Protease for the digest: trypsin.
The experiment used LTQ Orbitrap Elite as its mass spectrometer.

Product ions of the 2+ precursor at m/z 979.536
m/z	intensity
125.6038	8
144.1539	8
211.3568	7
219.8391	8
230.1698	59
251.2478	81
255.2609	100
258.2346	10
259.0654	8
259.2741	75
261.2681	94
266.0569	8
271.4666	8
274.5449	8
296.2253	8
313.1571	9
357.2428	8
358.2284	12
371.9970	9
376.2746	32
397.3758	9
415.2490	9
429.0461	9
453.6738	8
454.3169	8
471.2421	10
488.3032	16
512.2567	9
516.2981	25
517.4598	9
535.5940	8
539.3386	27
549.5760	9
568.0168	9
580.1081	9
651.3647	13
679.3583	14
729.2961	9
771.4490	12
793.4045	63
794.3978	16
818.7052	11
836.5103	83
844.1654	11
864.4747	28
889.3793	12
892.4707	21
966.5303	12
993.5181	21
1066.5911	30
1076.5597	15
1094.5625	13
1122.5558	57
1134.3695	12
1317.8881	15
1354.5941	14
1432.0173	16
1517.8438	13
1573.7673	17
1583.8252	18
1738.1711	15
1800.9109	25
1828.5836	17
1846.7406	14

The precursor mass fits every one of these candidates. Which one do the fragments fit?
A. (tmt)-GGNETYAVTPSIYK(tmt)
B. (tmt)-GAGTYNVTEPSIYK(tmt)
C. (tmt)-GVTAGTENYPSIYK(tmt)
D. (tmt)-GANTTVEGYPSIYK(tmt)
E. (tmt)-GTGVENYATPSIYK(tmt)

B - (tmt)-GAGTYNVTEPSIYK(tmt). The b and y ions that match come to 4 for A, 12 for B, 4 for C, 5 for D and 4 for E.

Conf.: 99%
Fragment assignments: whole tag = 230.1698; b2 = 358.2284; y1 = 376.2746; b3 = 415.2490; a4 = 488.3032; b4 = 516.2981; y2 = 539.3386; a5 = 651.3647; b5 = 679.3583; b6 = 793.4045; y5 = 836.5103; a7 = 864.4747; b7 = 892.4707; b8 = 993.5181; y7 = 1066.5911; a9 = 1094.5625; b9 = 1122.5558; y12-NH3 = 1583.8252